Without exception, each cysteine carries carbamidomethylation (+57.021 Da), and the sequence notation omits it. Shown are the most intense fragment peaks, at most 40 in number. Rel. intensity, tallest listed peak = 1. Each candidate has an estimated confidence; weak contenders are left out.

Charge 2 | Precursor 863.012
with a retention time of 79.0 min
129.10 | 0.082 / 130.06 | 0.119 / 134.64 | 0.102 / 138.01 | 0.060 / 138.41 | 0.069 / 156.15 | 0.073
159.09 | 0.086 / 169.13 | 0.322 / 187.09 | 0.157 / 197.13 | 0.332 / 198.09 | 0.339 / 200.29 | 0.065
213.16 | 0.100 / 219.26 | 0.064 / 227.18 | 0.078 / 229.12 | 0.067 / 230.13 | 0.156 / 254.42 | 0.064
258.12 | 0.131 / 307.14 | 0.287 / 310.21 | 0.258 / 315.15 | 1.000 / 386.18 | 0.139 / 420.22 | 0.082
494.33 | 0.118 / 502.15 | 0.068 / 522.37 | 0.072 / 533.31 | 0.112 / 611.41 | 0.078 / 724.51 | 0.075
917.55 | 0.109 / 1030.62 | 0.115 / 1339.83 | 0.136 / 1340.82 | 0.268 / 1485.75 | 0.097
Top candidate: AWGAPVLLASLLLICK
Assignment confidence: 0.99
Molecular formula: C82H137N19O19S; Calculated mass: 1724.0059 Da; Cleavages seen: 8 of 15; Taxon: Homo sapiens; Precursor neutral mass: 1724.009 Da
Explained peaks: 129.10 y1-H2O, 159.09 imm(W), 169.13 internal PV-CO, 197.13 internal PV, 213.16 internal VL, 227.18 internal LL, 230.13 a2, 258.12 b2, 307.14 y2, 310.21 internal PVL, 315.15 b3, 386.18 b4, 420.22 y3, 494.33 internal PVLLA, 533.31 y4, 917.55 y8, 1030.62 y9, 1339.83 y12

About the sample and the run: Sample organism: Homo sapiens. Experimental condition: run type: fraction series; material: kidney cortex biopsy, pooled; fraction: gel slice 12. Peptides were produced with trypsin as the protease. MS instrument: Q Exactive HF.